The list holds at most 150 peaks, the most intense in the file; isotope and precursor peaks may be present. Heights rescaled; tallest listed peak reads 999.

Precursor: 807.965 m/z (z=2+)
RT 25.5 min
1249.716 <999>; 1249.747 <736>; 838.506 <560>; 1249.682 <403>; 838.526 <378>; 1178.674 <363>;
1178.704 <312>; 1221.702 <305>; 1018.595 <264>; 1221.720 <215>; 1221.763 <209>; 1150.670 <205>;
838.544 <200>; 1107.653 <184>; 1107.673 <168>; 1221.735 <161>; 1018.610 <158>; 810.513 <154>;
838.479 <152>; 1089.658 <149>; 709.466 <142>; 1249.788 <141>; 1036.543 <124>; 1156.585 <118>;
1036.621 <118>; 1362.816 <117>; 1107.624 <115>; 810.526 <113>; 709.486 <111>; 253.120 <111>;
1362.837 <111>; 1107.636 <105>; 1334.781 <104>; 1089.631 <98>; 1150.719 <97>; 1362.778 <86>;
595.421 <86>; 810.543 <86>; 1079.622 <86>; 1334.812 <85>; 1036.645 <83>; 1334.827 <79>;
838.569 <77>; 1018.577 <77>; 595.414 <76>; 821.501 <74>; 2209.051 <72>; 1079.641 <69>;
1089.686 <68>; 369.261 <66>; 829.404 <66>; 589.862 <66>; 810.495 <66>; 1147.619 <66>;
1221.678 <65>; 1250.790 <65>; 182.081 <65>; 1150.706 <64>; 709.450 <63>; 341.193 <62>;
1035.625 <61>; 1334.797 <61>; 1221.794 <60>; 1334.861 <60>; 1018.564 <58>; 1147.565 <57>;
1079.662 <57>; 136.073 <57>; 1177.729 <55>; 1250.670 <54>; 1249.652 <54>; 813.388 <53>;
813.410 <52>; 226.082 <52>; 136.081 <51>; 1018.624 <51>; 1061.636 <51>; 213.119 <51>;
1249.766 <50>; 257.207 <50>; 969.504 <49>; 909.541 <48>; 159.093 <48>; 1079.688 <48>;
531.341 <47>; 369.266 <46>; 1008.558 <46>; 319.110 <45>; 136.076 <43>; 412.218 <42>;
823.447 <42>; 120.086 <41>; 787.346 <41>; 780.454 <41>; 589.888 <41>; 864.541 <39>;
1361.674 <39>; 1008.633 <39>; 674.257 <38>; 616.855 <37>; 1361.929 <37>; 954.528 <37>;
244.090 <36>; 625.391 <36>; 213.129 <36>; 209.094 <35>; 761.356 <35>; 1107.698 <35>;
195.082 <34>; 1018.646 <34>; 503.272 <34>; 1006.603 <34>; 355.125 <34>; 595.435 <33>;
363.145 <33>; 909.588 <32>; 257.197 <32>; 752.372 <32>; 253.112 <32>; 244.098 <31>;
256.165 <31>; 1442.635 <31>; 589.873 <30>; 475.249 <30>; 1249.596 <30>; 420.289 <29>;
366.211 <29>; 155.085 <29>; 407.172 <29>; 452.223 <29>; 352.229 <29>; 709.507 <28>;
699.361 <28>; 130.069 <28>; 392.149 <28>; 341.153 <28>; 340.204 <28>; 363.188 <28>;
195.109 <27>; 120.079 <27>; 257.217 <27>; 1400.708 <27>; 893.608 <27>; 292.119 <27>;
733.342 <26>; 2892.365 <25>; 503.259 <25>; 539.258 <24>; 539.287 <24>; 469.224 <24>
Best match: VLRIINEPTAAAIAY
Reliability: high
Also possible: -
Calculated mass: 1613.9141 Da
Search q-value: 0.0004
Stretches of unproven order: V1-R3, P8-T9
Annotation: y1 = 182.081, y2 = 253.120, b3 = 369.261, b5 = 595.421, b6 = 709.466, b7 = 838.506, b9 = 1036.621, b10 = 1107.653, b11 = 1178.704, b12 = 1249.716, b13 = 1362.816, b3-17 = 352.229, b7-17 = 821.501, b9-18 = 1018.610, b10-18 = 1089.631, b12-17^2 = 616.855, a10 = 1079.662, a12 = 1221.735, a13 = 1334.812, internal AAI = 256.165, internal PTAAA = 412.218, imm. Y = 136.076

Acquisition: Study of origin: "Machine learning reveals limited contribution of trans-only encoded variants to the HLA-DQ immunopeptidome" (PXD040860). Sampled organism(s): Homo sapiens. The sample: run type: fraction series; strain: IHW09090; material: HLA-homozygous B lymphoblastoid cells; medium: RPMI with 15% fetal bovine serum and sodium pyruvate; extract: HLA-DQ-bound peptides (SPVL3 antibody affinity eluate); fraction: RP-HPLC fraction 23. Protease digestion: not performed. Instrument | TripleTOF 5600.